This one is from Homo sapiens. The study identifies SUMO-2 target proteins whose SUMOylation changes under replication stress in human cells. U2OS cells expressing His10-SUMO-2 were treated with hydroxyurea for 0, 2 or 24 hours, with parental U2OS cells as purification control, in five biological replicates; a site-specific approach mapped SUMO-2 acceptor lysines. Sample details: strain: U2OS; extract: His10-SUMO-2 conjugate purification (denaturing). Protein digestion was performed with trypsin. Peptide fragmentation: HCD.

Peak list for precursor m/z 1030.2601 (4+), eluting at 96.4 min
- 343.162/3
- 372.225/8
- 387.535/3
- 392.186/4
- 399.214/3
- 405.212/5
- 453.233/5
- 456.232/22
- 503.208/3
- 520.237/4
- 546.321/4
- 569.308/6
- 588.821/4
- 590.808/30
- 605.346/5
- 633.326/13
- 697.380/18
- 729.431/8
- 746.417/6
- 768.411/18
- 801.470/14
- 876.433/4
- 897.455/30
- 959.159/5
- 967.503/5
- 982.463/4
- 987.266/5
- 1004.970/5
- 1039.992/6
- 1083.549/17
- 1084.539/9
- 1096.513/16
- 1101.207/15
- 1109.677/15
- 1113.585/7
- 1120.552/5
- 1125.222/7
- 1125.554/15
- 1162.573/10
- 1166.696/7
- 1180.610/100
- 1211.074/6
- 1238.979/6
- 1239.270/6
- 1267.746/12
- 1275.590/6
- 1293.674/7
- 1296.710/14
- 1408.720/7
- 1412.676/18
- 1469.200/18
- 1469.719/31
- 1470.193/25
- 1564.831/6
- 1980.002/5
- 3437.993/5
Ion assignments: 399.214 = y3 +SHR; 456.232 = y4 +G; 569.308 = y5 +L; 697.380 = y6 +Q; 768.411 = y7 +A; 897.455 = y8 +E; 1083.549 = y10 +SV; 1180.610 = y11 +P; 590.808 = y11²⁺; 1293.674 = y12 +L; 1408.720 = y13 +D; 1564.831 = y15 +GV; 405.212 = b3 +YLQ; 520.237 = b4 +D; 633.326 = b5 +L; 746.417 = b6 +L; 1412.676 = b24²⁺; 1469.200 = b25²⁺ +L; 503.208 = b4-NH3; 343.162 = internal VDGA
Candidates: {"YLQDLLAWVEENQHRVDGAEWGVDLPSVEAQLGSHR isolated at M+1": 0.85}
Formula: C182H274N52O58